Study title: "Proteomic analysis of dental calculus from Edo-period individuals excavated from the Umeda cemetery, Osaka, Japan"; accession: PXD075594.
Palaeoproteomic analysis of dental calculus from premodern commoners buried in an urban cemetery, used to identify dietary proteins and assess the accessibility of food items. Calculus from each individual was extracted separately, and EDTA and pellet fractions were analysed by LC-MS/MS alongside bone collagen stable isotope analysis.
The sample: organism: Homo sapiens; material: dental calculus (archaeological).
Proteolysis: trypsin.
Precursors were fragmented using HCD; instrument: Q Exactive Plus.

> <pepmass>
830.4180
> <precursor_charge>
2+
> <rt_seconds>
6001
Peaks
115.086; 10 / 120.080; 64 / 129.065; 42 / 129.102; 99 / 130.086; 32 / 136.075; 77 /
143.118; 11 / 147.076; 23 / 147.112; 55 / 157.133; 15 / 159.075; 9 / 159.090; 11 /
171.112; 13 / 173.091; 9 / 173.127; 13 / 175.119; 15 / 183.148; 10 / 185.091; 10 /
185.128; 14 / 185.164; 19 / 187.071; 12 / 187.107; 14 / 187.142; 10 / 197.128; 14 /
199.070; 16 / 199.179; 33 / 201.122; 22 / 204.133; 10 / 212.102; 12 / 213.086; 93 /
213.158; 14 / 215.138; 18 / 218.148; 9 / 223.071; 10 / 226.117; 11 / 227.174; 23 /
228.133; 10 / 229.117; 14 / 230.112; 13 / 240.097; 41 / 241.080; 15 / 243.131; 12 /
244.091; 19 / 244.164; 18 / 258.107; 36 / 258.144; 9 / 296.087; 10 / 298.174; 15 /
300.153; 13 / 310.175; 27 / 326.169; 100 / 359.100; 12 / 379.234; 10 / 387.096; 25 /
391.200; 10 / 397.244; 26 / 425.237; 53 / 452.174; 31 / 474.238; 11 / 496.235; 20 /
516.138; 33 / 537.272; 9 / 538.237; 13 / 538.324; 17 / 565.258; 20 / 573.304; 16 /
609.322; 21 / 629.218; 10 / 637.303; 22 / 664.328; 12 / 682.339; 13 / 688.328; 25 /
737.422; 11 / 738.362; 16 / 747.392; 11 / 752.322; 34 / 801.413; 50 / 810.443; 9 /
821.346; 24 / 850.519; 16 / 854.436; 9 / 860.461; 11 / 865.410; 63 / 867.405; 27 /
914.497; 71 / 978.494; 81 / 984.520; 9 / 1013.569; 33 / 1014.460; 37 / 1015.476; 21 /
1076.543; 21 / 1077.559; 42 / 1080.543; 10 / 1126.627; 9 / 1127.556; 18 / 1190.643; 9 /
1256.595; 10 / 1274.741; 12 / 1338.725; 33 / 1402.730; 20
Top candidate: EQPDLVILDVM[+15.9949]M[+15.9949]PK
Chance of being right: 99%
PTMs: oxidation on M11 and oxidation on M12
Neutral mass: 1658.821 Da
Stretches of unproven order: E1-Q2, P3-D4
Peak identities: y1-18 (129.102); y1-17 (130.086); y1 (147.112); a2 (230.112); b2-18 (240.097); b2-17 (241.080); y2 (244.164); b2 (258.107); int PDL (326.169); y3 (391.200); int PDLV (425.237); b4-18 (452.174); y4-64 (474.238); y4 (538.237); int PDLVI (538.324); b5-18 (565.258); y5-64 (573.304); y5 (637.303); b6-18 (664.328); b6 (682.339); y6-64 (688.328); y6 (752.322); y7-64 (801.413); y7 (865.410); y8-64 (914.497); y8 (978.494); y9-64 (1013.569); y9 (1077.559); y10 (1190.643); y12-64 (1338.725); y12 (1402.730)